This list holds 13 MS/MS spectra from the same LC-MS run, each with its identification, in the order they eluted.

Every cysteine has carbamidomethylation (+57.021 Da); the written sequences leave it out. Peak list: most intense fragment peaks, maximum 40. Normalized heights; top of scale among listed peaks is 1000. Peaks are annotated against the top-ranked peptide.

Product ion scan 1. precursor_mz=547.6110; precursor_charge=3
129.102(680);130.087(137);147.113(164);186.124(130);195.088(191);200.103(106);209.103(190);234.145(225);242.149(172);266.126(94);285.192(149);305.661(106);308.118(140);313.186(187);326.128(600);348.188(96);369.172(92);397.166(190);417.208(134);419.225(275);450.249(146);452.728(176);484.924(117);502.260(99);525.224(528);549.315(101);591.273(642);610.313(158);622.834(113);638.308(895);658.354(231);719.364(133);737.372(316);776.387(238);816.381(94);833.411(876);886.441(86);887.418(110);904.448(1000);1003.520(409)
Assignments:
  147.113 y1+ +K
  234.145 y2+ +S
  348.188 y3+ +N
  419.225 y4+ +A
  591.273 y6+ +GD
  719.364 y7+ +K
  776.387 y8+ +G
  833.411 y9+ +G
  417.208 y9++
  904.448 y10+ +A
  452.728 y10++
  1003.520 y11+ +V
  502.260 y11++
  622.834 y14++ +GAI
  658.354 y15++ +A
  484.924 y16+++ +H
  326.128 b3+ +MGH
  397.166 b4+ +A
  525.224 b6+ +GA
  638.308 b7+ +I
  737.372 b8+ +V
  129.102 y1-H2O+
  130.087 y1-NH3+
  816.381 y9-NH3+
  886.441 y10-H2O+
  887.418 y10-NH3+
  308.118 b3-H2O+
  369.172 a4+
  610.313 a7+
  186.124 internal GK
  195.088 internal GH
  200.103 internal AGA
  209.103 internal HA
  242.149 internal GAI
  266.126 internal GHA
  313.186 internal AGAI
Suggested sequence: MGHAGAIVAGGKGDANSK (firm)
Explained intensity: 95%
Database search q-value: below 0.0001
Species: Sordaria macrospora

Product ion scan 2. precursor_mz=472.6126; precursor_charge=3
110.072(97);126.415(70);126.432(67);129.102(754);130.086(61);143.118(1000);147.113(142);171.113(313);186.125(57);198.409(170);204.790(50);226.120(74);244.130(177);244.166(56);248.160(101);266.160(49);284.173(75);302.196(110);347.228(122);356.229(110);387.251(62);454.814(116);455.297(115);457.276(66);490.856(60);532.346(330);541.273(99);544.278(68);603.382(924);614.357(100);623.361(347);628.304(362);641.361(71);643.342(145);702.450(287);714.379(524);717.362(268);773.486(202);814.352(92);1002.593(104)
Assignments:
  147.113 y1+ +K
  248.160 y2+ +T
  347.228 y3+ +V
  532.346 y5+ +GK
  603.382 y6+ +A
  302.196 y6++
  702.450 y7+ +V
  773.486 y8+ +A
  387.251 y8++
  1002.593 y10+ +TQ
  623.361 y12++ +DK
  171.113 b2+ +AV
  643.342 b6+
  714.379 b7+ +A
  129.102 y1-H2O+
  130.086 y1-NH3+
  614.357 y12-H2O++
  143.118 a2+
  186.125 internal GK
  244.130 internal DK
  356.229 internal VAGK
Suggested sequence: AVDKTQAVAGKVTK (firm)
Explained intensity: 75%
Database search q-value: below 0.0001
Species: Sordaria macrospora
Apparently also in the isolation window: KVNLM[+15.9949]DASGAEHK [z=3] - y2+ 284.173, b4+ 455.297, y5+ 541.273, y6+ 628.304, b6+ 717.362

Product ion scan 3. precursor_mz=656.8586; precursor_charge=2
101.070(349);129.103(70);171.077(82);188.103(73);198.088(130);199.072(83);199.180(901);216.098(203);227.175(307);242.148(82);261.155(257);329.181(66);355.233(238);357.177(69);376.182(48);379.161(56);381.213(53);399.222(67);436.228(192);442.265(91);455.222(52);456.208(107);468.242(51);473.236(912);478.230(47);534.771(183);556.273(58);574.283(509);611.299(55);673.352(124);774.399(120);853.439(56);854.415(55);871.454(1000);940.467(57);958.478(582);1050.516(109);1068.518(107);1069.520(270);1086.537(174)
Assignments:
  261.155 y2+ +NK
  376.182 y3+ +D
  473.236 y4+ +P
  574.283 y5+ +T
  673.352 y6+ +V
  774.399 y7+ +T
  871.454 y8+ +P
  436.228 y8++
  958.478 y9+ +S
  1086.537 y10+ +Q
  227.175 b2+ +LI
  355.233 b3+ +Q
  442.265 b4+ +S
  129.103 y1-H2O+
  455.222 y4-H2O+
  456.208 y4-NH3+
  556.273 y5-H2O+
  853.439 y8-H2O+
  854.415 y8-NH3+
  940.467 y9-H2O+
  1069.520 y10-NH3+
  534.771 y10-H2O++
  199.180 a2+
  188.103 internal QS-CO
  198.088 internal QS-H2O
  216.098 internal QS
  242.148 internal IQ
  329.181 internal IQS
  399.222 internal PTVT
  611.299 internal PTVTPD
  101.070 immonium Q
Suggested sequence: LIQSPTVTPDNK (firm)
Explained intensity: 92%
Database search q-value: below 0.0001
Species: Sordaria macrospora

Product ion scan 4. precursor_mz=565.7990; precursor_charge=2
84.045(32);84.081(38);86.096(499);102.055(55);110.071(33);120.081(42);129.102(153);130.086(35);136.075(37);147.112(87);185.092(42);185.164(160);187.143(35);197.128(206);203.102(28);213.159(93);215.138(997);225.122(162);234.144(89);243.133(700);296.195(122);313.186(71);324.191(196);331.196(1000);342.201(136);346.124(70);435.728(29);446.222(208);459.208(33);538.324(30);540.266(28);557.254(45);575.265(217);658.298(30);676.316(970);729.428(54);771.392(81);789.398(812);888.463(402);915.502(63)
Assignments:
  147.112 y1+ +K
  234.144 y2+ +S
  331.196 y3+ +P
  446.222 y4+ +D
  575.265 y5+ +E
  676.316 y6+ +T
  789.398 y7+ +L
  888.463 y8+ +V
  243.133 b2+ +EL
  342.201 b3+ +V
  129.102 y1-H2O+
  130.086 y1-NH3+
  313.186 y3-H2O+
  557.254 y5-H2O+
  658.298 y6-H2O+
  771.392 y7-H2O+
  435.728 y8-H2O++
  225.122 b2-H2O+
  324.191 b3-H2O+
  538.324 b5-H2O+
  102.055 a1+
  215.138 a2+
  185.092 internal PS
  185.164 internal LV-CO
  213.159 internal LV
  346.124 internal TED
  459.208 internal LTED
  84.045 immonium E-H2O
  84.081 immonium K-NH3
  86.096 immonium L/I
Suggested sequence: ELVLTEDPSK (firm)
Explained intensity: 92%
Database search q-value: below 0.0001
Species: Sordaria macrospora

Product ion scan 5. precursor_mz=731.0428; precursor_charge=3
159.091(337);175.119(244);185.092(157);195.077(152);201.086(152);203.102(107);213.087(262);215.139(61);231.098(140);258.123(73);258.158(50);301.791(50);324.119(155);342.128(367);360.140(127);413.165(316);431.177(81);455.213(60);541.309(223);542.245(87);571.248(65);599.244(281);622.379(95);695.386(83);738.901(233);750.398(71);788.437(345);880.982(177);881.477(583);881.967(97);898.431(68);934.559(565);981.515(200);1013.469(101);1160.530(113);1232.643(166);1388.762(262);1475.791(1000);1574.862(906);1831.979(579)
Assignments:
  175.119 y1+ +R
  622.379 y5+
  934.559 y8+ +SPK
  1388.762 y12+
  1475.791 y13+ +S
  1574.862 y14+ +V
  880.982 y15++ +W
  1831.979 y16+ +A
  231.098 b2+ +ET
  360.140 b3+ +E
  431.177 b4+ +A
  213.087 b2-H2O+
  342.128 b3-H2O+
  413.165 b4-H2O+
  599.244 b5-H2O+
  203.102 a2+
  185.092 internal SP
  201.086 internal EA
  258.123 internal AW
  455.213 internal PIED
  542.245 internal PIEDS
  159.091 immonium W
Suggested sequence: ETEAWVSPIEDSPKPPPRR (firm)
Explained intensity: 69%
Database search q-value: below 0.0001
Species: Sordaria macrospora

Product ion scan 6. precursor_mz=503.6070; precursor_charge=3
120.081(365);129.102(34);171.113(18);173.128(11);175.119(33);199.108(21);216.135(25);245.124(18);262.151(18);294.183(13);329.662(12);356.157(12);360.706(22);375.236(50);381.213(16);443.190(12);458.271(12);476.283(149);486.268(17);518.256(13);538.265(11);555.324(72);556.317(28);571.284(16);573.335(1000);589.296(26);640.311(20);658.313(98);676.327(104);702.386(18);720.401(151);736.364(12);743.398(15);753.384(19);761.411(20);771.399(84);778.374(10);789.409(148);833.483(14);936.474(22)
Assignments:
  175.119 y1+ +R
  262.151 y2+ +S
  375.236 y3+ +L
  476.283 y4+ +T
  573.335 y5+ +P
  720.401 y6+ +F
  360.706 y6++
  833.483 y7+ +L
  216.135 b2+ +SK
  518.256 b6+
  589.296 b7+ +A
  676.327 b8+ +S
  789.409 b9+ +L
  936.474 b10+ +F
  245.124 y2-NH3+
  458.271 y4-H2O+
  555.324 y5-H2O+
  199.108 b2-NH3+
  571.284 b7-H2O+
  658.313 b8-H2O+
  329.662 b8-H2O++
  771.399 b9-H2O+
  761.411 a9+
  120.081 immonium F
Suggested sequence: SKTGGSASLFPTLSR (firm)
Explained intensity: 90%
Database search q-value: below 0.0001
Species: Sordaria macrospora

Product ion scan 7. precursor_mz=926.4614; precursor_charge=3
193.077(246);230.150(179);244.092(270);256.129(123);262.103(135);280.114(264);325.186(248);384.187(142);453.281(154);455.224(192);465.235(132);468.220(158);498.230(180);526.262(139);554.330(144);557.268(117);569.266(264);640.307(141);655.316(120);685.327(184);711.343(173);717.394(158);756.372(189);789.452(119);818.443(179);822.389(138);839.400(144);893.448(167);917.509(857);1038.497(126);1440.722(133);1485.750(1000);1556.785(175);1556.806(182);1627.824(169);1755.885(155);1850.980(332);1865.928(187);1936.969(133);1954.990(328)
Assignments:
  280.114 y3+ +SSS
  465.235 b4+
  789.452 b7+ +KPV
  917.509 b8+ +Q
  1485.750 b15+
  1556.806 b16+ +A
  1627.824 b17+ +A
  1755.885 b19+ +GA
  1954.990 b22+ +GAA
  262.103 y3-H2O+
  1865.928 b21-H2O+
  1936.969 b22-H2O+
  230.150 internal TK
  256.129 internal PTG
  325.186 internal PVQ
  384.187 internal QPTG
  453.281 internal KPVQ
  498.230 internal PTGAGN
Suggested sequence: VTYTKPVQPTGAGNAAAGAGAAASGAASVSSS (good)
Explained intensity: 55%
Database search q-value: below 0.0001
Species: Sordaria macrospora

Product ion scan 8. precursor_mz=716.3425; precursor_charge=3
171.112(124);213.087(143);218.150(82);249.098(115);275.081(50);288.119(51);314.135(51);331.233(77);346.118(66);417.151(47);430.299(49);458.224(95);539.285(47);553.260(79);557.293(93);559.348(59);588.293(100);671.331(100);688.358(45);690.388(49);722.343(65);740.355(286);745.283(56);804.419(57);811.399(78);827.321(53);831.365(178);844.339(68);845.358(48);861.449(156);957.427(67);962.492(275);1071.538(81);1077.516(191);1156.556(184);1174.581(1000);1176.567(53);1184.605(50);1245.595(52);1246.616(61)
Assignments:
  218.150 y2+ +AK
  331.233 y3+ +L
  430.299 y4+ +V
  559.348 y5+ +E
  690.388 y6+ +M
  804.419 y7+ +N
  861.449 y8+ +G
  962.492 y9+ +T
  1077.516 y10+ +D
  1174.581 y11+ +P
  1245.595 y12+ +A
  171.112 b2+ +VA
  458.224 b5+ +SEA
  557.293 b6+ +V
  671.331 b7+ +N
  831.365 b8+ +C
  1156.556 y11-H2O+
  539.285 b6-H2O+
  213.087 internal PD
  275.081 internal NC
  288.119 internal ASE
  314.135 internal PDT
  346.118 internal NCA
  417.151 internal NCAA
Suggested sequence: VASEAVNCAAPDTGNMEVLAK (firm)
Explained intensity: 71%
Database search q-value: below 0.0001
Species: Sordaria macrospora

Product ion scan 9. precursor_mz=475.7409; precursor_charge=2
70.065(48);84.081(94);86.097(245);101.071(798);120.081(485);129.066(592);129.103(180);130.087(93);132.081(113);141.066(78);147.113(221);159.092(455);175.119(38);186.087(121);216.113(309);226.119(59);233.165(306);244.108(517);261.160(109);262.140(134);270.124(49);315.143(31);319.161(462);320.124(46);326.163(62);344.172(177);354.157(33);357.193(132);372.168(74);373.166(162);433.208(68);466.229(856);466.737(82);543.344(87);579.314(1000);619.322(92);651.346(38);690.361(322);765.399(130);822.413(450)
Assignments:
  147.113 y1+ +K
  262.140 y2+ +D
  319.161 y3+ +G
  466.229 y4+ +F
  579.314 y5+ +L
  765.399 y6+ +W
  822.413 y7+ +G
  129.066 b2+ +GA
  186.087 b3+ +G
  372.168 b4+ +W
  129.103 y1-H2O+
  130.087 y1-NH3+
  354.157 b4-H2O+
  101.071 a2+
  344.172 a4+
  466.737 precursor-H2O++
  216.113 internal GW-CO
  233.165 internal LF-CO
  244.108 internal GW
  261.160 internal LF
  315.143 internal AGW
  320.124 internal FGD
  357.193 internal GWL
  433.208 internal LFGD
  84.081 immonium K-NH3
  86.097 immonium L/I
  120.081 immonium F
  159.092 immonium W
Suggested sequence: GAGWLFGDK (firm)
Explained intensity: 88%
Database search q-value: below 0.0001
Species: Sordaria macrospora

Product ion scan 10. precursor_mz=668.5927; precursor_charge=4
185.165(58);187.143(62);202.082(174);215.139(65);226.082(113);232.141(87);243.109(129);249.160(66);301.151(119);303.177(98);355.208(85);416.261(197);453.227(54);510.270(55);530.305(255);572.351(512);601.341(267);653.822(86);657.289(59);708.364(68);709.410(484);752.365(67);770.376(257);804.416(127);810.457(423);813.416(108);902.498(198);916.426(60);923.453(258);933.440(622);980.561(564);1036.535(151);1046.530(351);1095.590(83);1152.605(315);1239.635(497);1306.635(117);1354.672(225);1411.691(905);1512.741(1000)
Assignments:
  232.141 y2+ +GR
  303.177 y3+ +A
  416.261 y4+ +L
  572.351 y6+ +GV
  709.410 y7+ +H
  355.208 y7++
  810.457 y8+ +T
  980.561 y10+ +GL
  1095.590 y11+ +D
  1152.605 y12+ +G
  1239.635 y13+ +S
  1354.672 y14+ +D
  1411.691 y15+ +G
  1512.741 y16+ +T
  813.416 y17++ +I
  243.109 b2+ +NQ
  657.289 b6+
  770.376 b7+ +I
  933.440 b8+ +Y
  1046.530 b9+ +I
  804.416 y17-H2O++
  226.082 b2-NH3+
  752.365 b7-H2O+
  916.426 b8-NH3+
  187.143 internal IT-CO
  215.139 internal IT
Suggested sequence: NQGNDKIYIITGDSGDGLTHGVLAGR (firm)
Explained intensity: 80%
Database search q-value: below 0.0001
Species: Sordaria macrospora

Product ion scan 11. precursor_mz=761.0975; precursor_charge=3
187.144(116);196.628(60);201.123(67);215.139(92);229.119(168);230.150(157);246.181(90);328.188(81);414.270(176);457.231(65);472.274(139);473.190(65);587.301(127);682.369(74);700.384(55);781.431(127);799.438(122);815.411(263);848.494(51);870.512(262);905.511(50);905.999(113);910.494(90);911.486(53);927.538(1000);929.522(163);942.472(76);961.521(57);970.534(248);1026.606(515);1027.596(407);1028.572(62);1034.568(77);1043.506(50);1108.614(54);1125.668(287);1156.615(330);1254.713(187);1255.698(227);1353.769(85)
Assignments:
  246.181 y2+ +VK
  414.270 y4+ +PA
  870.512 y9+
  927.538 y10+ +G
  1026.606 y11+ +V
  1125.668 y12+ +V
  1254.713 y13+ +E
  1353.769 y14+ +V
  905.511 y18++
  215.139 b2+ +LT
  472.274 b4+ +KE
  587.301 b5+ +D
  700.384 b6+ +I
  815.411 b7+ +D
  1156.615 b10+ +IVE
  961.521 y19-NH3++
  682.369 b6-H2O+
  910.494 b8-H2O+
  187.144 a2+
  201.123 internal DI-CO
  229.119 internal DI
  230.150 internal TK
  328.188 internal DIV
  457.231 internal DIDI
  473.190 internal EDID
Suggested sequence: LTKEDIDIVEVVGGGSRVPAVK (firm)
Explained intensity: 71%
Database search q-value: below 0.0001
Species: Sordaria macrospora

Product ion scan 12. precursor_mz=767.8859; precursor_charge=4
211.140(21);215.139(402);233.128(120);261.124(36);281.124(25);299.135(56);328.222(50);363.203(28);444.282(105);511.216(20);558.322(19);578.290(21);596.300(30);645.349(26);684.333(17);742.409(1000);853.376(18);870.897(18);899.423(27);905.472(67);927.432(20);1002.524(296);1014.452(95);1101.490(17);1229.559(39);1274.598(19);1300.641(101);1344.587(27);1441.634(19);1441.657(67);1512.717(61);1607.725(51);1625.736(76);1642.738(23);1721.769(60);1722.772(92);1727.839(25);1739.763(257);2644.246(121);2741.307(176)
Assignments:
  444.282 y4+
  558.322 y5+ +N
  645.349 y6+ +S
  742.409 y7+ +P
  905.472 y8+ +Y
  1002.524 y9+ +P
  1300.641 y12+ +PSN
  1512.717 y14+ +PD
  1727.839 y16+ +SK
  2644.246 y25+
  2741.307 y26+ +P
  215.139 b2+ +TL
  328.222 b3+ +L
  233.128 internal PY-CO
  261.124 internal PY
  281.124 internal PSN-H2O
  299.135 internal PSN
  363.203 internal PPPA
  511.216 internal PDPSN
  596.300 internal PSNPSL
Suggested sequence: TLLPPPASFSNTDSKPDPSNPYPSNPSLK (good)
Explained intensity: 74%
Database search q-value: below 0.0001
Species: Sordaria macrospora

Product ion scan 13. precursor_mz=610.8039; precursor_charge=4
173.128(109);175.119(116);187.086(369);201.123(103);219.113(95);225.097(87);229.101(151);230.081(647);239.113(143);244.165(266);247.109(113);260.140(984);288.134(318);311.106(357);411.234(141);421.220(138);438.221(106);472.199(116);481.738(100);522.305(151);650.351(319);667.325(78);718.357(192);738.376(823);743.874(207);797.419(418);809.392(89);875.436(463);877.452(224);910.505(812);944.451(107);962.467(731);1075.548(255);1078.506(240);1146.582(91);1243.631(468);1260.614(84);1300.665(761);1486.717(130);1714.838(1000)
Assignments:
  175.119 y1+ +R
  522.305 y4+ +YLA
  738.376 y6+ +SE
  875.436 y7+ +H
  438.221 y7++
  962.467 y8+ +S
  481.738 y8++
  1075.548 y9+ +L
  1146.582 y10+ +A
  1243.631 y11+ +P
  1300.665 y12+ +G
  743.874 y13++ +W
  809.392 y14++ +M
  1714.838 y15+ +P
  718.357 y19+++
  288.134 b2+ +TW
  944.451 y8-H2O+
  260.140 a2+
  173.128 internal SL-CO
  201.123 internal SL
  225.097 internal SH
  229.101 internal PM
  239.113 internal TH
  472.199 internal PMWG
Suggested sequence: TWSLTHPMWGPALSHSEYLAR (firm)
Explained intensity: 63%
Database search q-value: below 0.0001
Species: Sordaria macrospora

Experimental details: The biological material was derived from Sordaria macrospora. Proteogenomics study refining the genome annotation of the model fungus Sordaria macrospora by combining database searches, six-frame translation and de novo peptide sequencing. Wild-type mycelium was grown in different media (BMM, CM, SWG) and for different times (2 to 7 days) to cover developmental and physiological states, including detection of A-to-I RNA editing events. Digested with trypsin.